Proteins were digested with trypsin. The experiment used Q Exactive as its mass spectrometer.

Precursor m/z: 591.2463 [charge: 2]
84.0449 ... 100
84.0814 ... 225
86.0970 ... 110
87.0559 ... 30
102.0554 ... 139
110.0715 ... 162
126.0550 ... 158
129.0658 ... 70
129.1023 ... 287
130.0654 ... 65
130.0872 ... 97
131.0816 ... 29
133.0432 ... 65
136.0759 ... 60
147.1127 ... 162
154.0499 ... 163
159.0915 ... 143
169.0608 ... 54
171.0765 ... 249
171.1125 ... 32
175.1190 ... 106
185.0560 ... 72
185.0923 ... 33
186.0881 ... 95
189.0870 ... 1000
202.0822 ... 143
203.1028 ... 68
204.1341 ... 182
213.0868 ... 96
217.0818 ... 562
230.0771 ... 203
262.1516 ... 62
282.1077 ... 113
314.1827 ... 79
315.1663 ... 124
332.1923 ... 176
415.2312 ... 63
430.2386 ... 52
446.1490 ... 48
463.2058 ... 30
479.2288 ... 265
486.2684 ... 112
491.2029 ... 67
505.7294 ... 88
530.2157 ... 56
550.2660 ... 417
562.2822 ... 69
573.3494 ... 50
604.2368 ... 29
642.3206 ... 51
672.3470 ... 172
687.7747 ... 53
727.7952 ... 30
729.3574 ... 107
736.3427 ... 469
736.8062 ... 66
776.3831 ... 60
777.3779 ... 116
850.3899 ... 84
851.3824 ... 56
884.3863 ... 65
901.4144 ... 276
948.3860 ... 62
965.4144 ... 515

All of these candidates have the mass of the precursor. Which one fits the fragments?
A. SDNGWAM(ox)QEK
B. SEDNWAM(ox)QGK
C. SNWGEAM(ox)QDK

Option: B; peptide: SEDNWAM(ox)QGK. Matched b and y ions by option: 1 for A, 10 for B and 2 for C.

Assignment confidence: very strong, 99%
Fragment ions: 84.0449 = imm E-H2O; 84.0814 = imm K-NH3; 87.0559 = imm N; 102.0554 = imm E; 129.1023 = y1-H2O; 130.0872 = y1-NH3; 147.1127 = y1; 159.0915 = imm W; 186.0881 = int QG; 189.0870 = a2; 202.0822 = int DN-CO; 204.1341 = y2; 217.0818 = b2; 230.0771 = int DN; 314.1827 = y3-H2O; 315.1663 = y3-NH3; 332.1923 = y3; 415.2312 = y4-CH4SO; 446.1490 = b4; 479.2288 = y4; 486.2684 = y5-CH4SO; 550.2660 = y5; 672.3470 = y6-CH4SO; 736.3427 = y6; 850.3899 = y7; 901.4144 = y8-CH4SO; 948.3860 = y8-NH3; 965.4144 = y8